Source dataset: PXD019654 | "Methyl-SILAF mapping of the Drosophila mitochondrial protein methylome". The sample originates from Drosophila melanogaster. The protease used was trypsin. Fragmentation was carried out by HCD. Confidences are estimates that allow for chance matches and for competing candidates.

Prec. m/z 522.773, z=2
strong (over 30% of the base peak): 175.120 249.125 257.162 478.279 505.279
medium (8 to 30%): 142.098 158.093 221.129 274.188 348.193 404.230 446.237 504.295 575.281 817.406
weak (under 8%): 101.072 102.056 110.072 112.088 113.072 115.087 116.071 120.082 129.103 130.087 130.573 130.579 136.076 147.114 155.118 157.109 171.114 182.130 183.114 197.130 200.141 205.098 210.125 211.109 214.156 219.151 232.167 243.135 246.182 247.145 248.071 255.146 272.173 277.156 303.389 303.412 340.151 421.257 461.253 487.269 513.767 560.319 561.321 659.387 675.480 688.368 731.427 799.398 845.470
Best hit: QVELESSPR
Confidence: 0.99
Other contenders: none found
Molecular formula: C43H73N13O17
Bond coverage: 6 of 8
Organism: Drosophila melanogaster
Order not fixed by the main ion series: Q1-V2
Peak annotations: 175.12 -> y(1), 817.41 -> y(7), 158.09 -> y(1)-NH3, 575.28 -> y(5), 446.24 -> y(4), 688.37 -> y(6), 513.77 -> precursor-H2O++, 200.14 -> a(2), 112.09 -> imm(R-NH3), 340.15 -> b(3)-NH3, 157.11 -> y(1)-H2O, 210.13 -> b(2)-H2O, 211.11 -> b(2)-NH3, 101.07 -> a(1), 102.06 -> imm(E), 799.40 -> y(7)-H2O, 255.15 -> y(2)-NH3, 272.17 -> y(2)